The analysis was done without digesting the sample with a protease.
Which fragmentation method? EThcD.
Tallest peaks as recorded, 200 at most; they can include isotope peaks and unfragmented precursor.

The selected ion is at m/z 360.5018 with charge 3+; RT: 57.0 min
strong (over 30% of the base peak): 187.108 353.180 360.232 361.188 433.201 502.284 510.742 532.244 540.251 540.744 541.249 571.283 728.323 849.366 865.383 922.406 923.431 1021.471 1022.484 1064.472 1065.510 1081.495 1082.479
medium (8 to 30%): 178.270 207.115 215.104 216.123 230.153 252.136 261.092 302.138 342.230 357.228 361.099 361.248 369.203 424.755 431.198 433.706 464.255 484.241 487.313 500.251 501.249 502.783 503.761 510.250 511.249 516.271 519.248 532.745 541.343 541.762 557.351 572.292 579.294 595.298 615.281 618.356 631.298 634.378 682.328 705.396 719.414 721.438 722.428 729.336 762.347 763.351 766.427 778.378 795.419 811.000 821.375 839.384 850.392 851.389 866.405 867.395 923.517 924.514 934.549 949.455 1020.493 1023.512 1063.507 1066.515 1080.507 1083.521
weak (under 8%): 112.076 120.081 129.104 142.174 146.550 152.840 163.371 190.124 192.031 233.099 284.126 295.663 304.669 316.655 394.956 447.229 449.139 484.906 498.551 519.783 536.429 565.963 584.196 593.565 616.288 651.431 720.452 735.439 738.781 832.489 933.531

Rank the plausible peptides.
- DVSFDFHGR [0.99]

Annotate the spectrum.
922.406  c8
540.251  precursor++
187.108  a2
728.323  c6
433.201  y7++
353.180  z3
849.366  z7
865.383  y7
762.347  z6
215.104  b2
631.298  y5
216.123  z2
615.281  z5
433.706  y7++ isotope
500.251  z4
949.455  z8+H
302.138  b3
778.378  y6
369.203  y3
763.351  z6+H
431.198  b4-H2O
850.392  z7+H
516.271  y4
616.288  z5+H
284.126  b3-H2O
120.081  immonium F